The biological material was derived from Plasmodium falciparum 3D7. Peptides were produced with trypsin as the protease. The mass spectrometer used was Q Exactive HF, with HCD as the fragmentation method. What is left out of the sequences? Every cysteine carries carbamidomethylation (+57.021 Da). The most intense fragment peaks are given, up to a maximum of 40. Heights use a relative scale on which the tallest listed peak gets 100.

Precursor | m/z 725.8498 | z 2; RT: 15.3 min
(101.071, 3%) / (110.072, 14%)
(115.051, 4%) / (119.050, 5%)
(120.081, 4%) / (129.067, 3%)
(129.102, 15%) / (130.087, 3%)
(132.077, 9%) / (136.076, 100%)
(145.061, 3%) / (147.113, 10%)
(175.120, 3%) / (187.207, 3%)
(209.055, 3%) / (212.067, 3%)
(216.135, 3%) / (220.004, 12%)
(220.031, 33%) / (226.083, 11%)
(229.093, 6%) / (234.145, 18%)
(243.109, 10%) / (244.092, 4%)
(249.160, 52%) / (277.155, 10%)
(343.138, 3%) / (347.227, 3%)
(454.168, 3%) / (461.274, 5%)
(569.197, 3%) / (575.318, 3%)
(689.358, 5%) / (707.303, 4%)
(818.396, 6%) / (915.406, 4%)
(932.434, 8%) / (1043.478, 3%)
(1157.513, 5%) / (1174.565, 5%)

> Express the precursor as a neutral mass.
M = (m/z − 1.00728) × 2 = 1449.685 Da.

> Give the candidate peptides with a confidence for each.
YINQNENNNISK (secure)

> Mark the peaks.
y1 = 147.113, y2 = 234.145, y3 = 347.227, y4 = 461.274, y5 = 575.318, y6 = 689.358, y7 = 818.396, y8 = 932.434, y10 = 1174.565, b2 = 277.155, y1-H2O = 129.102, y1-NH3 = 130.087, y2-H2O = 216.135, y8-NH3 = 915.406, y9-NH3 = 1043.478, y10-NH3 = 1157.513, a2 = 249.160, int. NE-H2O = 226.083, int. NN = 229.093, int. NQ = 243.109, int. NE = 244.092, int. NNN = 343.138, immonium Q = 101.071, immonium Y = 136.076